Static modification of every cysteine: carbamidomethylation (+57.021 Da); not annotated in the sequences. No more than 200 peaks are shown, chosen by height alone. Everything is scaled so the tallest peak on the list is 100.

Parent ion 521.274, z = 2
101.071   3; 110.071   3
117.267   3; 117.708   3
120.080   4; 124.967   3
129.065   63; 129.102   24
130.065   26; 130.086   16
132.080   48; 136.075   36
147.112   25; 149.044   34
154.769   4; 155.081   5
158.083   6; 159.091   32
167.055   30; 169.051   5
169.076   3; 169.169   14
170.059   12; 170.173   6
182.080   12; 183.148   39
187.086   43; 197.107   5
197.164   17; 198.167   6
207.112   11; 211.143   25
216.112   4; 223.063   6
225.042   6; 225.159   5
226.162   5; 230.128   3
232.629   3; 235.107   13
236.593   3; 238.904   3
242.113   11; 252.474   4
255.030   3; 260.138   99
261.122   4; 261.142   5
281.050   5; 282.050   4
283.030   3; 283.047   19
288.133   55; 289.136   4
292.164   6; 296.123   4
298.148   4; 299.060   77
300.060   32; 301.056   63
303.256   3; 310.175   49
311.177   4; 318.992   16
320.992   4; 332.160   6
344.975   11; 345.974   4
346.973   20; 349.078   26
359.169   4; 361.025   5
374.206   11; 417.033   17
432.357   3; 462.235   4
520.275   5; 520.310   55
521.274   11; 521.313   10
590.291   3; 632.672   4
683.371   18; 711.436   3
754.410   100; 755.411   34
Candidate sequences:
1. TWAYPIYK [0.85]
Formula: C53H72N10O12
Calculated monoisotopic mass: 1040.5331 Da
Bond coverage: 4 of 7
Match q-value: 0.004
Protein: Uncharacterized protein (Bm7614, A0A4E9F2F3)
Protein positions: 104-111
Precursor neutral mass: 1040.533 Da
Peaks accounted for:
754.410,y6
260.138,a2
288.133,b2
310.175,y2
136.075,imm(Y)
755.411,y6 M+1
159.091,imm(W)
147.112,y1
129.102,y1-H2O
683.371,y5
130.086,y1-NH3
521.274,prec 2+
374.206,internal-YPI
332.160,internal-AYP
292.164,y2-H2O
261.142,a2 M+1
359.169,b3
311.177,y2 M+1
289.136,b2 M+1
462.235,y7-NH3 2+

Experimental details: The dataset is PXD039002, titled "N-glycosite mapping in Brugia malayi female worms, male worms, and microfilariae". The sample comes from Brugia malayi. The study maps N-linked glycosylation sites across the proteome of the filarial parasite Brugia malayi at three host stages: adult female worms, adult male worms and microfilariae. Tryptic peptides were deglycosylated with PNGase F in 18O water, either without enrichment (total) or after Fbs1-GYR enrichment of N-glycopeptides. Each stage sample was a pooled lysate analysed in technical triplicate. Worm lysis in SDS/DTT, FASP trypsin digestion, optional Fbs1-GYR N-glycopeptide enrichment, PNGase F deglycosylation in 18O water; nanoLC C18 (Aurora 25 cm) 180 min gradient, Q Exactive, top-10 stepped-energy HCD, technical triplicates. The sample: material: whole worms; time: adult female; treatment: PNGase F deglycosylation in 18O water; extract: total tryptic peptides (no enrichment). The peptides come from proteins digested with trypsin. Fragmentation by HCD; spectra measured on Q Exactive.